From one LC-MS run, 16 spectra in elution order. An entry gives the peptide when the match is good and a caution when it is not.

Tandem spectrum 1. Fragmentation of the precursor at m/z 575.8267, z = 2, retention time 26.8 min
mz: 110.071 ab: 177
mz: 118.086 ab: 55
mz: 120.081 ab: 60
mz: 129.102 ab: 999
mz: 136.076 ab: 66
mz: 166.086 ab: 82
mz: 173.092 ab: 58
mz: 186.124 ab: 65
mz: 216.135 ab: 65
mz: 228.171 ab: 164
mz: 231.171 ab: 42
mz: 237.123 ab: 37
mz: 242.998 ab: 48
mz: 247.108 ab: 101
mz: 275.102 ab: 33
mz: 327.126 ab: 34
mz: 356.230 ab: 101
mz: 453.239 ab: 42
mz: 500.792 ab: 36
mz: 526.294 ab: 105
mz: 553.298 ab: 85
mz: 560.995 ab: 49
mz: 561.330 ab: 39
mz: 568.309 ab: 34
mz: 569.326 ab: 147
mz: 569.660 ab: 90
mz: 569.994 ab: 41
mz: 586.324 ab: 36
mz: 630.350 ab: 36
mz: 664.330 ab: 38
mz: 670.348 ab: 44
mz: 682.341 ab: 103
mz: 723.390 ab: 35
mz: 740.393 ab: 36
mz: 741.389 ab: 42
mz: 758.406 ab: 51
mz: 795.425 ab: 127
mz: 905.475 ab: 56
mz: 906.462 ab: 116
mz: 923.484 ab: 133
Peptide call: no reliable match

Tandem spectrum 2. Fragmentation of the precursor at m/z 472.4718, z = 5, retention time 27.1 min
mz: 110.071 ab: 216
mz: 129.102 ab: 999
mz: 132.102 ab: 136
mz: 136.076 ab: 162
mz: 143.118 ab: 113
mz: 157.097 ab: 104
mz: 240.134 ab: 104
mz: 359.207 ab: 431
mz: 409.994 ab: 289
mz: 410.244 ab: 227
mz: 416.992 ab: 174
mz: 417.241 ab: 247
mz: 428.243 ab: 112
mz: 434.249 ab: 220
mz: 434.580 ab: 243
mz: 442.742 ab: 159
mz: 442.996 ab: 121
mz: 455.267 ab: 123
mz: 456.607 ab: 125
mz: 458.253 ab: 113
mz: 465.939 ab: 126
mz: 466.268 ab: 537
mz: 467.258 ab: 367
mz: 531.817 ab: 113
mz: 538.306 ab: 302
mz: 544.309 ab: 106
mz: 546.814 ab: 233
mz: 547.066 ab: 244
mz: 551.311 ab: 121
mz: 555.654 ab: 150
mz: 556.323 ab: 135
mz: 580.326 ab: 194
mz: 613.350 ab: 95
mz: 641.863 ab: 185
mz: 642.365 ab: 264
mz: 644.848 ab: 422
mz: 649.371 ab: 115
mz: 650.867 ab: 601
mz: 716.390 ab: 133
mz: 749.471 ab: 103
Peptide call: GVEKKSVAKLQDERTVRKICA - 90%
Monoisotopic mass: 2357.3213 Da; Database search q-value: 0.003; Residues whose order the peaks leave open: G1-V2, E3-V7, A8-K9, L10-D12, E13-R17, K18-A21
Matched peaks: a2 (129.102), y9³⁺ (359.207), y9²⁺ (538.306), b12²⁺ (642.365), y4 (434.249), y12²⁺ (716.390), y14³⁺ (544.309), b2 (157.097)

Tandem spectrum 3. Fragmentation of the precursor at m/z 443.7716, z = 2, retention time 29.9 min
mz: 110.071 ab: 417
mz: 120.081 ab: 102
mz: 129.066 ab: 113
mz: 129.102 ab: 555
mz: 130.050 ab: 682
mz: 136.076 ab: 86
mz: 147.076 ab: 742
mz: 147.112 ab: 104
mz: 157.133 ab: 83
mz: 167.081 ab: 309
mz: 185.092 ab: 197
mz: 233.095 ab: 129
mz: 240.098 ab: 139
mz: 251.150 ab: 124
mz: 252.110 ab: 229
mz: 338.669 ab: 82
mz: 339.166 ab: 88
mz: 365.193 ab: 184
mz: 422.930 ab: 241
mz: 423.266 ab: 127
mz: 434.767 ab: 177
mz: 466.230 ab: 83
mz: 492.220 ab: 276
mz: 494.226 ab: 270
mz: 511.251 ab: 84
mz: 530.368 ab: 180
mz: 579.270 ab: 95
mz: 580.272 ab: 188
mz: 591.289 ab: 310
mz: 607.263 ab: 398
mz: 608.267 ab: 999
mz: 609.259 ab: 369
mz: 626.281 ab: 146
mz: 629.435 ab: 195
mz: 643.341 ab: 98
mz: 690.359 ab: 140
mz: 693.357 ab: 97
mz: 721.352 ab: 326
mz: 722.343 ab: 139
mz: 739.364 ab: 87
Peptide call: EQVAKALK - 70%; alternatively something unlisted - 30%
Matched peaks: y1-H2O (129.102), y6 (629.435), y5 (530.368), prec-H2O²⁺ (434.767), b2-H2O (240.098), y1 (147.112), b3-H2O (339.166)

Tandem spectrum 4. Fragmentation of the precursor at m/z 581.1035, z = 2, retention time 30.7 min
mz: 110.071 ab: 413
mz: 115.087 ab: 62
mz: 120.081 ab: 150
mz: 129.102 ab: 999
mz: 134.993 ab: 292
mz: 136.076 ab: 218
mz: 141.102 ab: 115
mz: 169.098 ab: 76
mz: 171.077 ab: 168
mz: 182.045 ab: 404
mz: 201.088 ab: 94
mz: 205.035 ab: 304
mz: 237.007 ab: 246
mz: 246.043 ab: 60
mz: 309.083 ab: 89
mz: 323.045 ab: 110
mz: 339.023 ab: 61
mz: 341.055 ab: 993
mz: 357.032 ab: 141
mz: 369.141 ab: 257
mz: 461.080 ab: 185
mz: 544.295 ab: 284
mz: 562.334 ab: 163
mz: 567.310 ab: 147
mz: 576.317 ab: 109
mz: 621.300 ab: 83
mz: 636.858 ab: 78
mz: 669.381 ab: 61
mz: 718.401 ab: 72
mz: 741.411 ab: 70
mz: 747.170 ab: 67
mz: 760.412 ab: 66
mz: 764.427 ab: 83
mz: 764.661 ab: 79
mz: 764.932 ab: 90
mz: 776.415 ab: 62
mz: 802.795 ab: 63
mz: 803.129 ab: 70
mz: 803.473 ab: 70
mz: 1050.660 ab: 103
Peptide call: no confident match

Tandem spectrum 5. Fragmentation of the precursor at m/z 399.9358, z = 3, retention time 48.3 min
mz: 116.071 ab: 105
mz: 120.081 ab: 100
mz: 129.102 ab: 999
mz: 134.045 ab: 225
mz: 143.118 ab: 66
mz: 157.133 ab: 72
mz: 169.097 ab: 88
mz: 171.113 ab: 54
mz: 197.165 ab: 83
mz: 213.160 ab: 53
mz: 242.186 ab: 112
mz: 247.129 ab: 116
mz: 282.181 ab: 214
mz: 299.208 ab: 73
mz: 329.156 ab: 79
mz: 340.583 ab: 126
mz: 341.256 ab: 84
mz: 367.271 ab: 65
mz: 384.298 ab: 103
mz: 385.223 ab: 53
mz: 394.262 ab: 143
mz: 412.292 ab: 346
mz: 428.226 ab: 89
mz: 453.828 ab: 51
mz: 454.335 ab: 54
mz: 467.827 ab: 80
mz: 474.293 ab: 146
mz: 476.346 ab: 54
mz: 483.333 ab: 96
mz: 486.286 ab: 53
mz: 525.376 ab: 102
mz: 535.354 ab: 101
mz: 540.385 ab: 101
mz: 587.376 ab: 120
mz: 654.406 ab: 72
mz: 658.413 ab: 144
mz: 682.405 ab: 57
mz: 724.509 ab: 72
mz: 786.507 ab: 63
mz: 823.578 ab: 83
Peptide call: KGLLKALKVLD - 90%
Monoisotopic mass: 1196.7856 Da; Residues whose order the peaks leave open: G2-L3, K8-V9
Matched peaks: b4 (412.292), y1 (134.045), b3-NH3 (282.181), y4 (474.293), y6 (658.413), prec-NH3³⁺ (394.262), y5 (587.376), y2 (247.129), internal-LK (242.186), a4 (384.298), y10²⁺ (535.354), b5 (540.385), b2-NH3 (169.097), internal-LKV (341.256), b9-NH3²⁺ (467.827), b3 (299.208), b7 (724.509), internal-GL-CO (143.118), y7 (786.507), internal-LKVL (454.335), internal-GL (171.113), internal-VL (213.160)

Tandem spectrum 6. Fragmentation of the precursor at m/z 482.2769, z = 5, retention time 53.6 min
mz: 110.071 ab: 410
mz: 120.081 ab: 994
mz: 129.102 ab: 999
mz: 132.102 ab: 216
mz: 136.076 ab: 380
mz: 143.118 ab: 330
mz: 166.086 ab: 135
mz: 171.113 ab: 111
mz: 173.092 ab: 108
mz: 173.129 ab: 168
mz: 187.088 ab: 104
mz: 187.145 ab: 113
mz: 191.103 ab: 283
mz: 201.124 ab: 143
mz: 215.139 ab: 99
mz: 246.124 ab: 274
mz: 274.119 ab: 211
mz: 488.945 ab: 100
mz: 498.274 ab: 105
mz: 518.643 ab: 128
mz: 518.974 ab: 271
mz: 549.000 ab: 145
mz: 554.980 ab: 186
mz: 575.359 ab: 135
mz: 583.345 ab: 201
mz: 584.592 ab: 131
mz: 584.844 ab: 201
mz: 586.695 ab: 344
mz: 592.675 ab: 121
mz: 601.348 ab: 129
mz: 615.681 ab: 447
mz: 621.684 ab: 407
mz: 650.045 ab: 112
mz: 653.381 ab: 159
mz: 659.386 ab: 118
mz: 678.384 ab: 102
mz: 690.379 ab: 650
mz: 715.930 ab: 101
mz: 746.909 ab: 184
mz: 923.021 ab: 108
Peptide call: AAHQKKILHVDNHIGISIAGLTA - 90%
Monoisotopic mass: 2406.3496 Da; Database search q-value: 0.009; Protein's organism: Homo sapiens; Residues whose order the peaks leave open: A1-N12, I14-G15, A19-L21, T22-A23
Matched peaks: imm H (110.071), b17³⁺ (621.684), y2 (191.103), b15³⁺ (554.980), b13²⁺ (746.909), b16³⁺ (592.675), b18³⁺ (659.386), b17-H2O²⁺ (923.021), y2-H2O (173.092), b13³⁺ (498.274), b12²⁺ (678.384)

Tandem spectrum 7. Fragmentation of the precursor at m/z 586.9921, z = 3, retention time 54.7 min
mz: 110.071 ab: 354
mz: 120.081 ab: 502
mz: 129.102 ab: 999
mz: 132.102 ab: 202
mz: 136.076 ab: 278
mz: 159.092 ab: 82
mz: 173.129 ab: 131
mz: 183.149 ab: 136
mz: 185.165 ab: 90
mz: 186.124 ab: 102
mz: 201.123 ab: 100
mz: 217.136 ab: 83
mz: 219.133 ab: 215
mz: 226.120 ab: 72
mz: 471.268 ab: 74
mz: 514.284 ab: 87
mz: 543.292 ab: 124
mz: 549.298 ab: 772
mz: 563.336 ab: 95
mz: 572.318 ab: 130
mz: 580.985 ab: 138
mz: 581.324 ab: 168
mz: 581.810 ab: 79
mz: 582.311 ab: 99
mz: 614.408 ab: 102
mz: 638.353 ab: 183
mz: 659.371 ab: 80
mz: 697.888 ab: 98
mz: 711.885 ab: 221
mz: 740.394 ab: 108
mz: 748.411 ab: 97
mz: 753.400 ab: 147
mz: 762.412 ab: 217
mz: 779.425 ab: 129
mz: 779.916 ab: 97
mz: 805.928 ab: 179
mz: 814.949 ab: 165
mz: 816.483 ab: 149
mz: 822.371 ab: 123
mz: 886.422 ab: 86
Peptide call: (+42.01)-AATRAGPRAREIFTSL - 60%; alternatively something unlisted - 40%
Matched peaks: imm F (120.081), b13-NH3²⁺ (711.885), b14-NH3²⁺ (762.412), y2 (219.133), y1 (132.102), b12-NH3²⁺ (638.353), b15-NH3²⁺ (805.928), prec-NH3³⁺ (581.324), y15-NH3²⁺ (814.949), prec-H2O³⁺ (580.985), y14-NH3²⁺ (779.425), y2-H2O (201.123), b11-NH3²⁺ M+1 (582.311), y12²⁺ (659.371), b11-NH3²⁺ (581.810), internal-AGP (226.120)

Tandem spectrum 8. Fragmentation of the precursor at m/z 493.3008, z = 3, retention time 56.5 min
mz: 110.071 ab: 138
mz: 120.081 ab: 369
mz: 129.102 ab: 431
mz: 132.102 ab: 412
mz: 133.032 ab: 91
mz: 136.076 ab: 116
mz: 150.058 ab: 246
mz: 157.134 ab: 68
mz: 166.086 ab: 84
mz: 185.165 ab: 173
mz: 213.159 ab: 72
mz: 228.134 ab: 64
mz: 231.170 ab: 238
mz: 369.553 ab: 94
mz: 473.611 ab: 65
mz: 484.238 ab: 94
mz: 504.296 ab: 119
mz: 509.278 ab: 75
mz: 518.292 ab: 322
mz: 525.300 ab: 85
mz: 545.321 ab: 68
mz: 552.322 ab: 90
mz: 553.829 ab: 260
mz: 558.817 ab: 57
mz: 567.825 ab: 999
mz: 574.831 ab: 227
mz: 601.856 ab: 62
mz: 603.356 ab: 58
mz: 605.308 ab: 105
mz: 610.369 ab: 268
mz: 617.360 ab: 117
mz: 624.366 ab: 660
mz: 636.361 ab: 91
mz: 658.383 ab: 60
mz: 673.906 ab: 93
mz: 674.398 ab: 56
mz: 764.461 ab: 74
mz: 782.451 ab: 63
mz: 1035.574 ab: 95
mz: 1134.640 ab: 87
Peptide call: RGFFKKGDVVIVL - 98%
Monoisotopic mass: 1476.8817 Da; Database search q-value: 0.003; Protein's organism: Homo sapiens; Residues whose order the peaks leave open: R1-K5, G7-V9
Matched peaks: b10²⁺ (567.825), b11²⁺ (624.366), y1 (132.102), imm F (120.081), b9²⁺ (518.292), y2 (231.170), b9 (1035.574), b12²⁺ (673.906), b5 (636.361), b10 (1134.640), b6 (764.461), y2-H2O (213.159), b10-H2O²⁺ (558.817)

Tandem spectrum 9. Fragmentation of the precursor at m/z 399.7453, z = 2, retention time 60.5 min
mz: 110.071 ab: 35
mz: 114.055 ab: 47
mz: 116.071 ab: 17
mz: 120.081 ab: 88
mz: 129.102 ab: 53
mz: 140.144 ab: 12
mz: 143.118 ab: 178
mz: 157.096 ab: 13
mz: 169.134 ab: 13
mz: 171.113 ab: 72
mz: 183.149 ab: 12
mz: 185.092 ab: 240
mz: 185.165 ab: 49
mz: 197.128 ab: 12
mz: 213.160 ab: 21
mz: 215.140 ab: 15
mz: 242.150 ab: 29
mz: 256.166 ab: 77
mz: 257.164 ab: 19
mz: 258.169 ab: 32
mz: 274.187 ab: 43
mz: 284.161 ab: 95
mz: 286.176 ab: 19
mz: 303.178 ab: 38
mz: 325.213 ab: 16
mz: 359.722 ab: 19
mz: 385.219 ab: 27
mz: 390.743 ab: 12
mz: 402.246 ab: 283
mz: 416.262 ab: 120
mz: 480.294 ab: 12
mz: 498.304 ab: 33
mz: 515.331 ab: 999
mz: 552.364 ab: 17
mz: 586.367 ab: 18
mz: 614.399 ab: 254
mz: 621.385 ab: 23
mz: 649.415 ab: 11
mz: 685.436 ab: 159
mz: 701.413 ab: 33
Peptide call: (+42.01)-AAVAVAVR - 80%; alternatively something unlisted - 20%
Matched peaks: y5 (515.331), y6 (614.399), b2 (185.092), internal-AV-CO (143.118), y7 (685.436), b3 (284.161), a3 (256.166), internal-AV (171.113), b1 (114.055), y2 (274.187), y5-NH3 (498.304), y5²⁺ (258.169), internal-AVA (242.150), y2-NH3 (257.164), a2 (157.096), prec-H2O²⁺ (390.743)

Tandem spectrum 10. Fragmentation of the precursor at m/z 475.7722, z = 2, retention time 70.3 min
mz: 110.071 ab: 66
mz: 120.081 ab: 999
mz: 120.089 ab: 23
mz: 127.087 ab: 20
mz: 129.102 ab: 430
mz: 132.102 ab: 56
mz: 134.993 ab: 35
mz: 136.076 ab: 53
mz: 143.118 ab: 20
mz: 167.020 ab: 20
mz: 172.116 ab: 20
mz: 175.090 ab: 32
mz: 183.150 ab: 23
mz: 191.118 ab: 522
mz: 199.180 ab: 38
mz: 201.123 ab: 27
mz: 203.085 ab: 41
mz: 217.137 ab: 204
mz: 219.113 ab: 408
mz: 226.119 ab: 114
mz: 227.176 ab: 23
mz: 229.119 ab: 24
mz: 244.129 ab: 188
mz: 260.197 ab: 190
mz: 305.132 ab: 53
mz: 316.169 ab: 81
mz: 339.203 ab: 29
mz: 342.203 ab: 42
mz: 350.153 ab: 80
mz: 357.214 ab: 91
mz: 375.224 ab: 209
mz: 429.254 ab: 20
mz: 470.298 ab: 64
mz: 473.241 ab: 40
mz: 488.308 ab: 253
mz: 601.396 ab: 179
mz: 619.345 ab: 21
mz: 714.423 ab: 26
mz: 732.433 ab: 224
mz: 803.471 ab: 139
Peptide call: FAMIIDKL - 99%
Monoisotopic mass: 949.5307 Da; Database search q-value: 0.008; Residues whose order the peaks leave open: none
Matched peaks: imm F (120.081), a2 (191.118), b2 (219.113), y4 (488.308), y6 (732.433), y3 (375.224), y2 (260.197), internal-DK (244.129), y5 (601.396), y7 (803.471), y3-H2O (357.214), internal-AMI (316.169), b3 (350.153), y4-H2O (470.298), y1 (132.102), internal-IID (342.203), internal-AM (203.085), internal-MIID (473.241), internal-II-CO (199.180), internal-AM-CO (175.090), internal-ID-CO (201.123), y6-H2O (714.423), internal-ID (229.119), internal-II (227.176), internal-AMII (429.254)

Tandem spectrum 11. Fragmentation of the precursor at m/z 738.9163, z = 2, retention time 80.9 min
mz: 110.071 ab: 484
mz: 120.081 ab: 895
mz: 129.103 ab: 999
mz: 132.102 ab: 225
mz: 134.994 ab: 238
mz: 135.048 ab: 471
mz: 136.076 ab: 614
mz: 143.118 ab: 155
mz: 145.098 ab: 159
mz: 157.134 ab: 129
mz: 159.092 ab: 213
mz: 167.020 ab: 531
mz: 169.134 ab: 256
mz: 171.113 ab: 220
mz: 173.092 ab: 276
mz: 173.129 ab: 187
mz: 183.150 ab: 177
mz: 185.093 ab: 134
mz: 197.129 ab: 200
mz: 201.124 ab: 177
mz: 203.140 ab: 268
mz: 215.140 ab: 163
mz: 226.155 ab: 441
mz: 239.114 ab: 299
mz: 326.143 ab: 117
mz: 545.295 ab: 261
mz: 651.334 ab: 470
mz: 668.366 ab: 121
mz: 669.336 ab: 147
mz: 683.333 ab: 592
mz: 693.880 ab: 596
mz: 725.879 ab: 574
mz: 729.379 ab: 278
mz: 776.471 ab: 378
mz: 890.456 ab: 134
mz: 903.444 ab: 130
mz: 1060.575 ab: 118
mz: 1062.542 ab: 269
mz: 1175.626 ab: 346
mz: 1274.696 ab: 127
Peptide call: TALTCPHPLAGIVAL - 75%; alternatively something unlisted - 25%
Matched peaks: imm H (110.071), b12 (1175.626), b2 (173.092), b11 (1062.542), y2 (203.140), y1 (132.102), a2 (145.098), b13 (1274.696)

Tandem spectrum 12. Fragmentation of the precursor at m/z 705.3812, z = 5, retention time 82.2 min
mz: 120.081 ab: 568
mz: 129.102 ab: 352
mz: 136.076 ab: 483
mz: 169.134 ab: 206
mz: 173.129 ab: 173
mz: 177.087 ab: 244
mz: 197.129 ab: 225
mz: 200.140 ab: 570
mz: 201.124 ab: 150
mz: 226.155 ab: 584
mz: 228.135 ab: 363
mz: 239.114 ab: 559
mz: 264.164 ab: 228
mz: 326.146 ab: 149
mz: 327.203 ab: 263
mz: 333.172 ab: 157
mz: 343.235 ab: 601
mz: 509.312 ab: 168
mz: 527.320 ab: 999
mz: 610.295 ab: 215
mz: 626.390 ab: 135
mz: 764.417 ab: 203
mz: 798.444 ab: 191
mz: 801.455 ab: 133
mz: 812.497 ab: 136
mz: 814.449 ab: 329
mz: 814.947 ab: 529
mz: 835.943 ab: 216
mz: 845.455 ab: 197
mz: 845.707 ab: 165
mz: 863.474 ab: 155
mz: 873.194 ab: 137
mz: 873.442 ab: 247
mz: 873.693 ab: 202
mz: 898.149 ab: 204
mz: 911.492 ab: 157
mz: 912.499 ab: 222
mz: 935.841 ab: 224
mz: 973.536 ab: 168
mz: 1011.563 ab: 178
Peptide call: none found

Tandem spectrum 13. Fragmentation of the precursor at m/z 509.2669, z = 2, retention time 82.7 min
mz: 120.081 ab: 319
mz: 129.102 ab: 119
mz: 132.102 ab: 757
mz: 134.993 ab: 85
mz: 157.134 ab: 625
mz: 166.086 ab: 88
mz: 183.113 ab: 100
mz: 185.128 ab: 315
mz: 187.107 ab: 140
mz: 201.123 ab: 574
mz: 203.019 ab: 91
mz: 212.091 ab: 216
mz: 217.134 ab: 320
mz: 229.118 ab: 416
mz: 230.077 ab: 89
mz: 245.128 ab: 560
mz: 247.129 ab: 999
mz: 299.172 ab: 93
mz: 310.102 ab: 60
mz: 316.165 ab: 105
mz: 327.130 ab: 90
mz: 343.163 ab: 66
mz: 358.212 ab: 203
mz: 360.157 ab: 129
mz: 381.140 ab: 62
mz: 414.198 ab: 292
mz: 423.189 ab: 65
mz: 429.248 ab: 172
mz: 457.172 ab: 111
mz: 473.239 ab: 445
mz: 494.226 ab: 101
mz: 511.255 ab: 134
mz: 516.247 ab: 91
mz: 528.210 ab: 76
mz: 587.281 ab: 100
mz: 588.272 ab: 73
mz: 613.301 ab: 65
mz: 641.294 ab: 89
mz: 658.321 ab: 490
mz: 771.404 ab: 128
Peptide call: AINDPFIDL - 98%
Monoisotopic mass: 1016.5179 Da; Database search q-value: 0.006; Protein's organism: Homo sapiens; Residues whose order the peaks leave open: A1-I2
Matched peaks: y2 (247.129), y1 (132.102), a2 (157.134), internal-PF (245.128), b6 (658.321), internal-DPFI (473.239), y2-H2O (229.118), internal-PF-CO (217.134), imm F (120.081), b2 (185.128), b4 (414.198), internal-PFI (358.212), b5 (511.255), internal-DPF (360.157), b7 (771.404), b5-NH3 (494.226), b3 (299.172), internal-NDP (327.130), internal-ND (230.077), b6-NH3 (641.294), internal-IND (343.163)

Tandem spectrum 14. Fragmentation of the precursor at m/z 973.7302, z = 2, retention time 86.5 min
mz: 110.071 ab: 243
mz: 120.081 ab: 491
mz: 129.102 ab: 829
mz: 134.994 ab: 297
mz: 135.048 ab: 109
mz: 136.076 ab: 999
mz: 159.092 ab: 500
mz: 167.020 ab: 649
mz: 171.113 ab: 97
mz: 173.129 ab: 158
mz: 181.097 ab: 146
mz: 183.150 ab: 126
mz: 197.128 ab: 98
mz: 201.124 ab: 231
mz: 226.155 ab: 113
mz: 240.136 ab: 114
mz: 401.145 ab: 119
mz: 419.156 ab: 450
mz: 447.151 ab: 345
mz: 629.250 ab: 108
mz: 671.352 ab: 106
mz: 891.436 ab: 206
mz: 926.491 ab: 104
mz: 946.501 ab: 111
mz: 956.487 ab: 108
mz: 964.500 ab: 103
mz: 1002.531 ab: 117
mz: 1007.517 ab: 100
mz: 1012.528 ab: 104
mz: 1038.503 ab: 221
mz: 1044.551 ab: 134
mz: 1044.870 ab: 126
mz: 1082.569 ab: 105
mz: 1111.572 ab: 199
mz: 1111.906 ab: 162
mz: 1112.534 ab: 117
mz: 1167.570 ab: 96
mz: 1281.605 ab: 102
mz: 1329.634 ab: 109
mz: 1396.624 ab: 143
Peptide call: unknown

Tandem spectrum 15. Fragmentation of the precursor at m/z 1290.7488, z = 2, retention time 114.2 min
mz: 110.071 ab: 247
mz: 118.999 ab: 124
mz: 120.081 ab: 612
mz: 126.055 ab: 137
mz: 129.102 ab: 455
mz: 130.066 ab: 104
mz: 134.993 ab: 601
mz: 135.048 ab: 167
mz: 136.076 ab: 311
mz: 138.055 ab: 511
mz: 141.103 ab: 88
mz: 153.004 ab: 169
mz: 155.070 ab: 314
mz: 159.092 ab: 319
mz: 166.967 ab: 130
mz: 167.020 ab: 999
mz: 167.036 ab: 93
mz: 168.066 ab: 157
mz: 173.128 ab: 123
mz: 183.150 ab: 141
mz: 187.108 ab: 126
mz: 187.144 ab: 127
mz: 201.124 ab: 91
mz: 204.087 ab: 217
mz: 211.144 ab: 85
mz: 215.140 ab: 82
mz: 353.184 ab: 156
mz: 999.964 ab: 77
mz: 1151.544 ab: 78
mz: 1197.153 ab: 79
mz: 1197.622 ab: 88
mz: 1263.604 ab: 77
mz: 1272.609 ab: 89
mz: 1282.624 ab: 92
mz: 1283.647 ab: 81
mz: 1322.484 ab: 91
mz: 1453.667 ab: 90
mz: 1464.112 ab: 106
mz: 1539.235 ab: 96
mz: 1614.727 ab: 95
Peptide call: unidentified

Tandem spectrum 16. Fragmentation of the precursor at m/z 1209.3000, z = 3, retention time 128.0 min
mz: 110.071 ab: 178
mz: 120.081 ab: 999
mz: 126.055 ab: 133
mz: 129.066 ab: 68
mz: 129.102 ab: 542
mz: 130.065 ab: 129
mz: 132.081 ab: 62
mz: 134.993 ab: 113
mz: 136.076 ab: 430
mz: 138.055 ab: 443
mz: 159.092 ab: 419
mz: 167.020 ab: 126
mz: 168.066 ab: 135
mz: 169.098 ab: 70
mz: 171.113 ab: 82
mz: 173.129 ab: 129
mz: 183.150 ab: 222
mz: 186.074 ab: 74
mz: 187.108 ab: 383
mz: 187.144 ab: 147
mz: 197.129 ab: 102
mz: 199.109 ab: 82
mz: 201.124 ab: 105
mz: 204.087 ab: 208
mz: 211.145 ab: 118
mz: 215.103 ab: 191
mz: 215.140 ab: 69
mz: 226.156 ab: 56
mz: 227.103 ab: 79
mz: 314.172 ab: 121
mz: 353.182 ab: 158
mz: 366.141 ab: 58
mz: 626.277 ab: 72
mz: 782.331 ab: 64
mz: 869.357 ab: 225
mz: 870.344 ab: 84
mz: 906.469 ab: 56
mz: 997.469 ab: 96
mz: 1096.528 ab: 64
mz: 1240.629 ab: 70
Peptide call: none found

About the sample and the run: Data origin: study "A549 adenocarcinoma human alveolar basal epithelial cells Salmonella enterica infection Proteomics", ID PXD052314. The study's record names Escherichia coli and Homo sapiens. The study asks whether proteasome-derived peptides act as antimicrobial defense peptides and how proteasome composition changes during bacterial infection. A549 lung epithelial cells were infected with Salmonella enterica for 1 or 4 hours in triplicate and analysed by whole-cell shotgun proteomics, peptidomics of proteasome-derived peptides (MAPP) and proteasome pull-down proteomics. Recorded for this sample: strain: A549; material: cells. Keep in mind that nobody digested this sample with a protease before measuring it. Data were collected with HCD fragmentation on Orbitrap Exploris 480.